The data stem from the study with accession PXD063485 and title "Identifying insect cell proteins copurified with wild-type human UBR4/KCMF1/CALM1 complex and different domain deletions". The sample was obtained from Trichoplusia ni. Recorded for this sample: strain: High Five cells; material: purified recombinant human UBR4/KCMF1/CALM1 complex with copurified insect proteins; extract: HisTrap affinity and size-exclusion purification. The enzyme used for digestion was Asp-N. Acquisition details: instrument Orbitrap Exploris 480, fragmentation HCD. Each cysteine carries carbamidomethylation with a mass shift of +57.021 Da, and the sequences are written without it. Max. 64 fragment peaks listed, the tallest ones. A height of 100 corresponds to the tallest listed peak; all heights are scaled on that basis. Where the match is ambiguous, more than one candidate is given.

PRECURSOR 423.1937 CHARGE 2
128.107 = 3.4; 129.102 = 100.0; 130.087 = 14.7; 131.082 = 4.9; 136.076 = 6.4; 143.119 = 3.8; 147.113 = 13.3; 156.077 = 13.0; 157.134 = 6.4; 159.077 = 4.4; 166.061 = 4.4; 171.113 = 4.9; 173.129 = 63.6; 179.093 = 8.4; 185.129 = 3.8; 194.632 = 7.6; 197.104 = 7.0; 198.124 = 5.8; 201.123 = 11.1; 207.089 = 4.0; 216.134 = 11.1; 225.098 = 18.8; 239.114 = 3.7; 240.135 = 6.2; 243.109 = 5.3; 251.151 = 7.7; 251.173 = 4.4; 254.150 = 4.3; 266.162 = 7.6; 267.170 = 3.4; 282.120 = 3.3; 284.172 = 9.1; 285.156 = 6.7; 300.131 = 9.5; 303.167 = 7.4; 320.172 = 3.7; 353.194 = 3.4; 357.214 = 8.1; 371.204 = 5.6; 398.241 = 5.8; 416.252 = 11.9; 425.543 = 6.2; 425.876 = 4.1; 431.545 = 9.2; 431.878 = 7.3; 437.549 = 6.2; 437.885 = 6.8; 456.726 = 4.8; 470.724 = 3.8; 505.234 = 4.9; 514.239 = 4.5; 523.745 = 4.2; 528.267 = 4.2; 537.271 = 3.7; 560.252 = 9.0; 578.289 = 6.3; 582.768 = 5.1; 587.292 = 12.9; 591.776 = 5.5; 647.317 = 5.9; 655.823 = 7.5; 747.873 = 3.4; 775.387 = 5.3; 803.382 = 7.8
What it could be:
  DGLM[Oxidation]IHSG - highly likely
PTMs: oxidation on M4 | Calculated monoisotopic mass: 844.3749 Da | Precursor error: -2.4 ppm | Matched intensity: 4% | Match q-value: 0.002 | Neutral mass: 844.373 Da | Order not shown by the fragments: D1-L3, M4-I5, H6-G8
Interpreted peaks:
300.13	y3
560.25	y5
282.12	y3-H2O